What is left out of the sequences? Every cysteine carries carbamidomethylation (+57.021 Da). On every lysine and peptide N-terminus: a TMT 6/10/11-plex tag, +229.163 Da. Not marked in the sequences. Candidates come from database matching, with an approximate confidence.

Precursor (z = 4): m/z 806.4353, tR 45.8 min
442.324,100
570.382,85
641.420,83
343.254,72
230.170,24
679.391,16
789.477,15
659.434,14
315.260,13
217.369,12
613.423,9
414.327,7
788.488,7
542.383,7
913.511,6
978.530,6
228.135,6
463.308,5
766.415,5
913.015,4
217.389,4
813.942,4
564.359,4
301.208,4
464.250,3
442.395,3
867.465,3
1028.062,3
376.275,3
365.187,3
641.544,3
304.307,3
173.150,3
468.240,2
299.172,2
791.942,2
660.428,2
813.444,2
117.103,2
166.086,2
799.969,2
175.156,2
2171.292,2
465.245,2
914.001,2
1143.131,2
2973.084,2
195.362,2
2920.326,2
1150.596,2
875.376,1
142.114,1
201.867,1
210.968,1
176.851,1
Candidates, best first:
* EVGDELGAKPQLEMVTEATSDTSK - probable, 90%
Molecular formula: C129[13C]12H235N30[15N]3O49S; From protein: Lon protease homolog, mitochondrial (Lonp1, Q924S5); Species: Rattus norvegicus; Stretches of unproven order: E1-Q11, L12-E13, T16-E17
Explained peaks:
230.170: intact tag
679.391: y(4)
913.511: b(13)²⁺ iso1
978.530: b(14)²⁺
463.308: y(2)
766.415: y(5)
913.015: b(13)²⁺
564.359: y(3)
867.465: y(6)
1028.062: b(15)²⁺
376.275: y(1)
791.942: b(11)²⁺
1143.131: b(17)²⁺
1150.596: y(9)-H2O

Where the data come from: Material from Rattus norvegicus was analysed. Protease: trypsin. Mass spectrometer: Q Exactive HF. Fragmentation method: HCD.